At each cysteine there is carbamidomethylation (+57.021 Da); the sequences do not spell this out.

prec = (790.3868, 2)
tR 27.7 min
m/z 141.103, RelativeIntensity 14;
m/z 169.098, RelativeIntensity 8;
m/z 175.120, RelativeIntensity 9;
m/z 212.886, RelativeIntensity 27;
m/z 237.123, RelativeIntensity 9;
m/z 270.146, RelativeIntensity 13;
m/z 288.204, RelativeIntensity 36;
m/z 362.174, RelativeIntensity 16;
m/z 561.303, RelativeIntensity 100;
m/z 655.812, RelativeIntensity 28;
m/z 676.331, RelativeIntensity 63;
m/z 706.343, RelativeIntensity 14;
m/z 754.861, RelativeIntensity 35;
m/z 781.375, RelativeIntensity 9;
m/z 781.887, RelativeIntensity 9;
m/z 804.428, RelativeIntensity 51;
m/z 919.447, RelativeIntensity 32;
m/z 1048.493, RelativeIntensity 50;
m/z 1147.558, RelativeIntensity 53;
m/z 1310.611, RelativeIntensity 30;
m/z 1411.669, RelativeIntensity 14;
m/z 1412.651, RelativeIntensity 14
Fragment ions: y5 561.303, y6 676.331, y10 1147.558, y7 804.428, y9 1048.493, y2 288.204, y13^2+ 754.861, y8 919.447, y11 1310.611, y11^2+ 655.812, int(PTY) 362.174, y12^2+ 706.343, y12 1411.669, a2 141.103, b3 270.146, precursor-18^2+ 781.375, y1 175.120, b2 169.098
Shortlist:
* APTYVEDKN(deam)SGELR (prob. 99%)
PTMs: deamidation on N9
Elemental formula: C67H106N18O26
Explained intensity: 91%
Backbone bonds with an ion: 11 of 13
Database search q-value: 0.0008
Residues whose order the peaks leave open: S10-E12

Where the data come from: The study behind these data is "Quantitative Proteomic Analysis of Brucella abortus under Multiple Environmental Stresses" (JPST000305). organism=Brucella abortus. Sample details: strain: 104-M; material: cells. The protein sample was treated with trypsin for digestion. The instrument used was Q Exactive.